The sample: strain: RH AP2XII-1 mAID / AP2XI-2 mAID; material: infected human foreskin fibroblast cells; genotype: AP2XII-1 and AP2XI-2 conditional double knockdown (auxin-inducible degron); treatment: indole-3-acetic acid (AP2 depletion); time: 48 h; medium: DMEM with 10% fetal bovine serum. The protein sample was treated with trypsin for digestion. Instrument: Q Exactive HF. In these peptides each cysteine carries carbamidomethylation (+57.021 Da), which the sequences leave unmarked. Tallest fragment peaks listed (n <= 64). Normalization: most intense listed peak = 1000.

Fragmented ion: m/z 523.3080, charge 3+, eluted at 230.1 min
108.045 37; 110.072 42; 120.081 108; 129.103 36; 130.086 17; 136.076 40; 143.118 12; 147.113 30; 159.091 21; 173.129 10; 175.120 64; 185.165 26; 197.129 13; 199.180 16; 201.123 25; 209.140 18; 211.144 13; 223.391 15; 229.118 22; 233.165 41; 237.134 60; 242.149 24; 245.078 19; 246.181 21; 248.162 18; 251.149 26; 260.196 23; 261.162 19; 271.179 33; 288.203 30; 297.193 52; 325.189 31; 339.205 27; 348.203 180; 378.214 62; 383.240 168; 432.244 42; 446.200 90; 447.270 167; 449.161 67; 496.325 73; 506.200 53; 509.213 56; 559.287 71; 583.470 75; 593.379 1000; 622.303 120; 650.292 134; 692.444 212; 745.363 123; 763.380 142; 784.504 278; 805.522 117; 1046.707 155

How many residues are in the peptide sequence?
14 residues.

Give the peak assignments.
immonium H (110.072); immonium F (120.081); y1-18 (129.103); y1-17 (130.086); y1 (147.113); int VP (197.129); int HV-28 (209.140); int PL (211.144); int HV (237.134); int GAL (242.149); y2 (246.181); int LH (251.149); y5^2 (297.193); int PLH (348.203); y3 (383.240); int VPLH (447.270); y4 (496.325); y5 (593.379); a6 (622.303); b6 (650.292); y6 (692.444); b7-18 (745.363); b7 (763.380); y7 (805.522)

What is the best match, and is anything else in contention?
1. LCFTGALLVPLHVK [confident, 99%]

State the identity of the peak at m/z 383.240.
It is y3 at m/z 383.240: the last 3 residues (HVK), charge 1+.

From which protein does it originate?
peptidylprolyl isomerase (BN1205_033240, B9QGZ2, Toxoplasma gondii), residues 26 to 39.